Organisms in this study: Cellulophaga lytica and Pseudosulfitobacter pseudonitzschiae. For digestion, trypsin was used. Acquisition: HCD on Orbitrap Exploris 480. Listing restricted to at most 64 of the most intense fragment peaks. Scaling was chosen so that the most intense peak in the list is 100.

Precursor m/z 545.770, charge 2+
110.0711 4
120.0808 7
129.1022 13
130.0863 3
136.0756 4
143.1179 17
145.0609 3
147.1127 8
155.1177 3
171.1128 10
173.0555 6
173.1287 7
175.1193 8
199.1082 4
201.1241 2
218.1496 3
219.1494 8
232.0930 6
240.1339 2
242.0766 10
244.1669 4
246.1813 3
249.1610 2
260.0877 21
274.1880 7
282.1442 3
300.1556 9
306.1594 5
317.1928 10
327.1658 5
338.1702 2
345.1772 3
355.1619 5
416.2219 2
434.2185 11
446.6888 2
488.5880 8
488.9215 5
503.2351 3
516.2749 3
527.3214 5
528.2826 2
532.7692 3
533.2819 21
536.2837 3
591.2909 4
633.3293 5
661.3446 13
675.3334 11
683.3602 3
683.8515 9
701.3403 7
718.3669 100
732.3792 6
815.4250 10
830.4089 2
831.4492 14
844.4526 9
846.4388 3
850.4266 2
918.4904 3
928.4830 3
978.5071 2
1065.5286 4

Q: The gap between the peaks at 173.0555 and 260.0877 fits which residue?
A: Difference 87.0322, in line with serine (S) (residue mass 87.0320).

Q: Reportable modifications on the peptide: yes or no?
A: No, none to report.

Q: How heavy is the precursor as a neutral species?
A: 1089.525 Da. Working: subtract the proton mass 1.00728 from the m/z, then multiply by 2.

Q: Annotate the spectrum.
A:
175.1193: y_1 +R
306.1594: y_2 +M
434.2185: y_3 +Q
533.2819: y_4 +V
661.3446: y_5 +Q
718.3669: y_6 +G
831.4492: y_7 +I
918.4904: y_8 +S
173.0555: b_2 +DG
260.0877: b_3 +S
701.3403: y_6-NH3
242.0766: b_3-H2O
355.1619: b_4-H2O
145.0609: a_2
232.0930: a_3
143.1179: IG-CO internal
171.1128: IG internal
173.1287: SI-CO internal
201.1241: SI internal

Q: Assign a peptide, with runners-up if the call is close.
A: DGSIGQVQMR
Est. probability: 99%
Lower-ranked matches: n/a